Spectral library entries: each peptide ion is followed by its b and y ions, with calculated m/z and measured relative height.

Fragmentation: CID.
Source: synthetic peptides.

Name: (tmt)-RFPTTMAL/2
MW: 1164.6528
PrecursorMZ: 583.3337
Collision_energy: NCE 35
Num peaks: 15
203.1390 4 y2
366.2237 2 b4(2+)
386.2713 6 b1
416.7476 7 b5(2+)
435.2272 2 y4
482.2678 44 b6(2+)
517.7864 100 b7(2+)
533.3397 5 b2
536.2748 1 y5
633.3276 3 y6
731.4402 2 b4
780.3961 2 y7
832.4879 3 b5
963.5283 6 b6
1034.5654 3 b7

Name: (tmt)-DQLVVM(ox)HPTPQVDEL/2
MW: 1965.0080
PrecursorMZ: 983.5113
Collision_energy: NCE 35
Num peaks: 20
345.1971 14 b1
473.2557 14 b2
586.3398 21 b3
633.8394 14 b9(2+)
685.4082 50 b4
700.3512 100 y6
746.3950 36 b11(2+)
784.4766 50 b5
795.9292 36 b12(2+)
801.3989 7 y7
811.4163 7 y14(2+)
853.4427 64 b13(2+)
898.4517 71 y8
917.9640 93 b14(2+)
931.5120 50 b6
1035.5105 29 y9
1068.5709 86 b7
1182.5459 14 y10
1266.6714 50 b9
1281.6144 21 y11

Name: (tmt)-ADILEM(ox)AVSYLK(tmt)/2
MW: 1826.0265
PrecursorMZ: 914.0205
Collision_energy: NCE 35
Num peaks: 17
376.2757 60 y1
416.2343 100 b2
489.3598 40 y2
529.3184 40 b3
642.4024 40 b4
652.4232 20 y3
706.4070 20 y10(2+)
739.4551 80 y4
771.4450 60 b5
838.5236 40 y5
989.5175 20 b7
1056.5961 20 y7
1088.5859 40 b8
1185.6387 20 y8
1298.7228 20 y9
1411.8068 40 y10
1451.7654 40 b11

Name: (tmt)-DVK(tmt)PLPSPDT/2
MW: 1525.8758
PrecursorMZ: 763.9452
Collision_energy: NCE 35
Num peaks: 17
332.1452 11 y3
345.1971 8 b1
419.1772 1 y4
444.2656 3 b2
506.3338 28 b5(2+)
516.2300 11 y5
554.8602 4 b6(2+)
598.3762 30 b7(2+)
646.9026 2 b8(2+)
704.4160 100 b9(2+)
726.3668 8 y7
801.5234 23 b3
898.5762 2 b4
1011.6603 39 b5
1083.6248 3 y8
1182.6931 6 y9
1195.7451 7 b7

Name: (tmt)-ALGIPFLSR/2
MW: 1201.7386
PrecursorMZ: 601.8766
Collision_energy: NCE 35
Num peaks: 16
175.1190 5 y1
262.1510 2 y2
301.2073 30 b1
375.2350 3 y3
414.2914 25 b2
471.3128 38 b3
522.3035 2 y4
584.3969 100 b4
619.3562 47 y5
681.4497 1 b5
732.4403 9 y6
789.4617 47 y7
828.5181 33 b6
902.5458 44 y8
941.6022 19 b7
1028.6342 16 b8

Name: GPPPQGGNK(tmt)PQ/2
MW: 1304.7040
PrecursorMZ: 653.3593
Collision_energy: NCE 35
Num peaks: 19
244.1292 4 y2
252.1343 1 b3
477.2456 2 b5
479.2694 2 y7(2+)
527.7958 3 y8(2+)
531.7983 6 b9(2+)
534.2671 2 b6
576.3221 100 y9(2+)
580.3247 3 b10(2+)
591.2885 1 b7
601.3871 3 y3
624.8485 3 y10(2+)
715.4300 2 y4
772.4515 4 y5
829.4730 6 y6
957.5315 2 y7
1054.5842 11 y8
1062.5894 6 b9
1151.6371 13 y9

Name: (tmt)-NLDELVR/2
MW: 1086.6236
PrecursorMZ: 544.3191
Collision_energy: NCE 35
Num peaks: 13
175.1190 14 y1
274.1874 2 y2
316.1741 2 y5(2+)
344.2131 6 b1
387.2714 23 y3
457.2972 7 b2
516.3140 92 y4
572.3242 100 b3
631.3409 5 y5
701.3668 37 b4
744.4250 6 y6
814.4508 35 b5
913.5192 32 b6

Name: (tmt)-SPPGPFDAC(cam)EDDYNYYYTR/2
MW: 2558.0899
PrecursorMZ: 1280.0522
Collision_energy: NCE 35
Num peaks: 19
568.3292 1 b4
602.2933 2 y4
765.3566 2 y5
879.3995 2 y6
927.4774 12 b7
998.5145 1 b8
1024.9020 4 y16(2+)
1042.4629 24 y7
1073.4283 4 y17(2+)
1121.9547 100 y18(2+)
1157.4899 15 y8
1158.5452 8 b9
1401.5593 2 y10
1402.6146 7 b11
1517.6416 8 b12
1561.5900 3 y11
1632.6271 23 y12
1747.6541 2 y13
1991.7753 2 y15

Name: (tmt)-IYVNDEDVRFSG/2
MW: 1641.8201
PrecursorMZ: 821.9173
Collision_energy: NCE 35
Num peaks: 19
343.2543 9 b1
466.2408 3 y4
506.3176 11 b2
565.3093 100 y5
605.3860 9 b3
667.3511 12 b9(2+)
680.3362 5 y6
719.4290 6 b4
740.8853 2 b10(2+)
784.4013 6 b11(2+)
809.3788 11 y7
834.4559 26 b5
924.4058 2 y8
963.4985 7 b6
1038.4487 7 y9
1078.5254 92 b7
1137.5171 6 y10
1177.5939 4 b8
1300.5804 15 y11

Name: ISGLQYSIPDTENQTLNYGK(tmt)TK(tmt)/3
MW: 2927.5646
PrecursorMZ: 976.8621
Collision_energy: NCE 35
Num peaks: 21
376.2757 2 y1
499.2875 1 b5
584.8582 1 y6(2+)
641.4002 2 y7(2+)
662.3508 2 b6
691.9240 1 y8(2+)
749.3828 3 b7
812.9748 3 y10(2+)
834.5813 2 y3
862.4669 8 b8
877.4961 2 y11(2+)
891.6028 2 y4
928.0199 7 y12(2+)
959.5197 3 b9
985.5334 2 y13(2+)
1034.0598 100 y14(2+)
1090.6018 15 y15(2+)
1134.1178 29 y16(2+)
1215.6495 20 y17(2+)
1277.1554 1 b21(2+)
1279.6787 7 y18(2+)